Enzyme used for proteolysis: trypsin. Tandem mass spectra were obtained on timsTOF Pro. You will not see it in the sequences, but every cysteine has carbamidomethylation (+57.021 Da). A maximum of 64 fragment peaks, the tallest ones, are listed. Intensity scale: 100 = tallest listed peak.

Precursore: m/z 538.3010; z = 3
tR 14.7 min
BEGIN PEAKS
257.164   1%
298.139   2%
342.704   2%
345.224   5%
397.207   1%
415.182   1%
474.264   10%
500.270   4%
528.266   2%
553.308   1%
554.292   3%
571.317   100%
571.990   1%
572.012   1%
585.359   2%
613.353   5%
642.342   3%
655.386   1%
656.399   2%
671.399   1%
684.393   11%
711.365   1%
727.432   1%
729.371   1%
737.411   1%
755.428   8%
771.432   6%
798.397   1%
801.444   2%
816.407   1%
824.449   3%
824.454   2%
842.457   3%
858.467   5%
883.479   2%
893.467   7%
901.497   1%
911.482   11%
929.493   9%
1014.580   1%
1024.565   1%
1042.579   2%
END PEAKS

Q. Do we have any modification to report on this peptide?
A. None to report.

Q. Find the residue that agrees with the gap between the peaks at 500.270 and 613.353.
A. The peaks are 113.083 apart, matching leucine or isoleucine (L/I) with residue mass 113.084.

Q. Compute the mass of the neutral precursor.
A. Neutral mass: 1611.881 Da; formula: (m/z − 1.00728) × 3.

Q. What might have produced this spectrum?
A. IKEEIAASSLPEAVR
How sure: confident, 99%
Other contenders: n/a

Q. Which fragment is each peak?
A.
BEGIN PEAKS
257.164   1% y2-NH3
298.139   2% internal PEA
342.704   2% b6²⁺
345.224   5% y3
397.207   1% internal PEAV
415.182   1% unassigned
474.264   10% y4
500.270   4% b4
528.266   2% unassigned
553.308   1% y5-H2O
554.292   3% y5-NH3
571.317   100% y5
571.990   1% unassigned
572.012   1% unassigned
585.359   2% a5
613.353   5% b5
642.342   3% unassigned
655.386   1% unassigned
656.399   2% a6
671.399   1% unassigned
684.393   11% b6
711.365   1% unassigned
727.432   1% a7
729.371   1% unassigned
737.411   1% b7-H2O
755.428   8% b7
771.432   6% y7
798.397   1% unassigned
801.444   2% unassigned
816.407   1% unassigned
824.449   3% b8-H2O
824.454   2% unassigned
842.457   3% b8
858.467   5% y8
883.479   2% unassigned
893.467   7% unassigned
901.497   1% a9
911.482   11% b9-H2O
929.493   9% b9
1014.580   1% a10
1024.565   1% b10-H2O
1042.579   2% b10
END PEAKS

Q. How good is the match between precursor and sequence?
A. A theoretical m/z of 538.3017 puts the error at -1.2 ppm.

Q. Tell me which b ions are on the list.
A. b4, b5, b6, b7, b8, b9 and b10.

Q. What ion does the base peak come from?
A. The identity of the m/z 571.317 peak is y5: the last 5 residues (PEAVR), charge 1+.